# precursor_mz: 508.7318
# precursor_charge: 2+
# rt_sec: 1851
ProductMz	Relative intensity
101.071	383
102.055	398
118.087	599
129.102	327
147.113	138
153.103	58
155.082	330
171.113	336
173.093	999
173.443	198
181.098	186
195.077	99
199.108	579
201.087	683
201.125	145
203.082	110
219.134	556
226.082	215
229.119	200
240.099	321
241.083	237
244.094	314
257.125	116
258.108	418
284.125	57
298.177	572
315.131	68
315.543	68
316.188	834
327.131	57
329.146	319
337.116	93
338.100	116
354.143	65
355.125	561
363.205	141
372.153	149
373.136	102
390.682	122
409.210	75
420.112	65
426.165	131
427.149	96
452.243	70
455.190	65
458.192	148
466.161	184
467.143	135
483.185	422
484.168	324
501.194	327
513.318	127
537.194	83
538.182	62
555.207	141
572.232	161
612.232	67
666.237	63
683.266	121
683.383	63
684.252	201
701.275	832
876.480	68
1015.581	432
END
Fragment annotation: a2 at 173.093, y3 at 316.188, b6 at 701.275, b2 at 201.087, y1 at 118.087, int PT at 199.108, y3-H2O at 298.177, int ENE-H2O at 355.125, y2 at 219.134, int EQ at 258.108, E immonium at 102.055, Q immonium at 101.071, int PT-CO at 171.113, int EQEN at 501.194, int EQ-H2O at 240.099, b3 at 329.146, int EN at 244.094, int EN-H2O at 226.082, b6-NH3 at 684.252, int PT-H2O at 181.098, b5 at 572.232, int QEN at 372.153, b4 at 458.192, y2-H2O at 201.125, b5-NH3 at 555.207, b6-H2O at 683.266, int ENE at 373.136, int QEN-H2O at 354.143
Best candidate: AEQENEPTV
Confidence in the match: confident, 99%
PTMs: none
Monoisotopic mass: 1015.4458 Da
Matched intensity: 68%
Backbone bonds with an ion: 7 of 8
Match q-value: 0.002
Measured neutral mass: 1015.449 Da

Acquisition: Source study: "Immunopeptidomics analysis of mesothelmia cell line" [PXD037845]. Species: Homo sapiens. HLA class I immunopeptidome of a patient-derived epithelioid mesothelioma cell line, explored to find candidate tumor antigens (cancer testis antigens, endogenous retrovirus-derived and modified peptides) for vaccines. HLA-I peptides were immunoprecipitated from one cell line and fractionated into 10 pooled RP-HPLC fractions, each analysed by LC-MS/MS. Digestion: none; peptides measured without protease treatment. Spectra from Orbitrap Fusion.